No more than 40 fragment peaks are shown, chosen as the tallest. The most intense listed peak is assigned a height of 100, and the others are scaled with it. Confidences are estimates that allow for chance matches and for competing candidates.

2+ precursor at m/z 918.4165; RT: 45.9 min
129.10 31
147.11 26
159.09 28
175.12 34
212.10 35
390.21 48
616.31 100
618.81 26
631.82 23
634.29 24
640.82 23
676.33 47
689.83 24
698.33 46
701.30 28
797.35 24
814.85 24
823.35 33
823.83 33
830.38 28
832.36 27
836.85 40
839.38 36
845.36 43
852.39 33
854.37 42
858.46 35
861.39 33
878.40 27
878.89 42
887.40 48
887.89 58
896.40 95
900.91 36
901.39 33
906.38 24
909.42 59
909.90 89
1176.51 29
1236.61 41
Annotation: no ion series assigned
First choice: unassigned
Observed mass: 1834.818 Da

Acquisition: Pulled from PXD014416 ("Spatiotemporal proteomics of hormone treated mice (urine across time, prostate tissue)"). The sample is from Mus musculus. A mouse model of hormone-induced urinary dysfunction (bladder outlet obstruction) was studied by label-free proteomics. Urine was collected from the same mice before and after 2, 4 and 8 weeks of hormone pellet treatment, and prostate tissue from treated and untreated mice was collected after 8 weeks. Proteolysis: trypsin. Data were collected with HCD fragmentation on Q Exactive.